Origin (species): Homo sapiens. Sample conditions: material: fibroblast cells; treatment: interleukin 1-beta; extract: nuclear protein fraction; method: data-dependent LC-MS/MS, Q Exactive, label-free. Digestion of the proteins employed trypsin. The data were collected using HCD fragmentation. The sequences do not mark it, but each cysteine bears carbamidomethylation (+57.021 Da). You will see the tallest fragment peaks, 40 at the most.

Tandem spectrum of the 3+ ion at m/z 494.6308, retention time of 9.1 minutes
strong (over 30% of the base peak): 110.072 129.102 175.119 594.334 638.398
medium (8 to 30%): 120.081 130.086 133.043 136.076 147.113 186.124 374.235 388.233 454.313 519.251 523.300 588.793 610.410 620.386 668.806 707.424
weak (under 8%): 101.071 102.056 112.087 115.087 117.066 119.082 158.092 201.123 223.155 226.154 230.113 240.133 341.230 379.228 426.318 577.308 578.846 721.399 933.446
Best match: RAIIPSHLAYGKR (near certain)
Precursor error: +5.3 ppm; Matched intensity: 59%; Source protein: Peptidyl-prolyl cis-trans isomerase FKBP11 (FKBP11, Q9NYL4); Residues: 110-122; Protein's organism: Homo sapiens; Order not shown by the fragments: R1-I3, P5-S6, Y10-K12
Fragment assignments:
110.072: H immonium
112.087: R-NH3 immonium
136.076: Y immonium
158.092: y1-NH3+
175.119: y1+
186.124: int(GK)
341.230: b3+
379.228: b7-H2O++
388.233: b7++
426.318: a4+
454.313: b4+
523.300: y4+
577.308: y5-NH3+
594.334: y5+
620.386: b6-H2O+
638.398: b6+
707.424: y6+